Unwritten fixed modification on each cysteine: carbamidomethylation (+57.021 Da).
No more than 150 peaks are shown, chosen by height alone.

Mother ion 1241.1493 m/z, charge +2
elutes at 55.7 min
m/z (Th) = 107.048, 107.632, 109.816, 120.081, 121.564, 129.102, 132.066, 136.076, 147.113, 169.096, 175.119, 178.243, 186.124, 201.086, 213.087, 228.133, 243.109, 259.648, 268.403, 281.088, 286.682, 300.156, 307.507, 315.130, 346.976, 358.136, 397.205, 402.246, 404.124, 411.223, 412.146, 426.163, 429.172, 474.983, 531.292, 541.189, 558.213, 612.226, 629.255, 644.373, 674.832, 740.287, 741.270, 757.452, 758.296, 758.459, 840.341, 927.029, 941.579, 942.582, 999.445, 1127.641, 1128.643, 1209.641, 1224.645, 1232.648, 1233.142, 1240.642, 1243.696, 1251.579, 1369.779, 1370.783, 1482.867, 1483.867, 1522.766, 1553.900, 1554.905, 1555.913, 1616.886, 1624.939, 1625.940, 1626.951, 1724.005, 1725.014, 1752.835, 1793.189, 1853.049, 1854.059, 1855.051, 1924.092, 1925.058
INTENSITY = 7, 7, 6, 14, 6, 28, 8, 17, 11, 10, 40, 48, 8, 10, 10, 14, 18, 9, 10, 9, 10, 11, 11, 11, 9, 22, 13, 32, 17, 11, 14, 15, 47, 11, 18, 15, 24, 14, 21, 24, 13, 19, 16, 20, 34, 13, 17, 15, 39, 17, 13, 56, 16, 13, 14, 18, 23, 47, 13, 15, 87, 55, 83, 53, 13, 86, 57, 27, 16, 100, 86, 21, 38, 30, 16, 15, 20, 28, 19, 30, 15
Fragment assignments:
- y1 +R, 175.12
- y3 +NL, 402.25
- y4 +E, 531.29
- y5 +L, 644.37
- y6 +L, 757.45
- y8 +AL, 941.58
- y10 +GE, 1127.64
- y12 +KN, 1369.78
- y13 +L, 1482.87
- y14 +A, 1553.90
- y15 +A, 1624.94
- y16 +V, 1724.01
- y17 +E, 1853.05
- y17++, 927.03
- y18 +A, 1924.09
- b4, 358.14
- b5 +A, 429.17
- b6 +E, 558.21
- b7 +A, 629.26
- b8 +E, 758.30
- b11 +VAA, 999.45
- b5-NH3, 412.15
- b6-NH3, 541.19
- b7-NH3, 612.23
- b8-H2O, 740.29
- b8-NH3, 741.27
- b9-NH3, 840.34
- precursor-NH3++, 1232.65
- AE internal, 201.09
- NL internal, 228.13
- AGN internal, 243.11
- AEV internal, 300.16
- NAE internal, 315.13
- y6 isotope, 758.46
- y8 isotope, 942.58
- y10 isotope, 1128.64
- precursor-NH3++ isotope, 1233.14
- y12 isotope, 1370.78
- y13 isotope, 1483.87
- y14 isotope, 1554.91
- y14 2nd isotope, 1555.91
- y15 isotope, 1625.94
- y15 2nd isotope, 1626.95
- y16 isotope, 1725.01
- y17 isotope, 1854.06
- y17 2nd isotope, 1855.05
Candidate: DAGNAEAEVAALKNGEALLLENLR [firm]
Molecular formula: C105H177N31O38
Calculated mass: 2480.2871 Da
Precursor mass error: -1.2 ppm
Explained intensity: 75%
Species: Prevotella intermedia
Order not fixed by the main ion series: D1-N4, K13-N14, G15-E16, A17-L18, N22-L23

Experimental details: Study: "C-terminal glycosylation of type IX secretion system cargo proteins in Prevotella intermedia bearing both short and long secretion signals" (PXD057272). Origin (species): Prevotella intermedia ATCC 25611 = DSM 20706. The proteins underwent trypsin digestion. Analysis was carried out on Orbitrap Fusion Lumos.